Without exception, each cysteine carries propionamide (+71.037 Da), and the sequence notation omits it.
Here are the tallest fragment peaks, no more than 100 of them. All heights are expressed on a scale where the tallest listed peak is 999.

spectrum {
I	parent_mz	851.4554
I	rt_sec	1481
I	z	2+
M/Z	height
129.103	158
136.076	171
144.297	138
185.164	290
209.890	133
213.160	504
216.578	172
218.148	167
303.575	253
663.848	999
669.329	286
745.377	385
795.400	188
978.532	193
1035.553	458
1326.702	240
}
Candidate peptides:
- VIYPGHGPVIHNAEAK, 90%
Molecular formula: C78H120N22O21 | Mass error: -2.1 ppm | From protein: Endoribonuclease LACTB2 (LACTB2, Q1LZ83) | Position in protein: 194-209 | Neutral mass: 1700.896 Da | Order not fixed by the main ion series: V1-I2, P4-H6, P8-I10, H11-E14, A15-K16
Fragment ions:
- y1-H2O+, 129.10
- imm Y, 136.08
- a2+, 185.16
- b2+, 213.16
- y2+, 218.15
- y13++, 663.85
- y6+, 669.33
- y14++, 745.38
- y9+, 978.53
- y10+, 1035.55

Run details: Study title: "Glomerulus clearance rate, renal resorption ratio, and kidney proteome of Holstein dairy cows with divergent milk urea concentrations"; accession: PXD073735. The biological material was derived from Bos taurus. Recorded for this sample: strain: German Holstein; material: kidney cortex and medulla; medium: total mixed ration, 15% crude protein. The peptides come from proteins digested with trypsin. Instrument for these spectra: Q Exactive HF.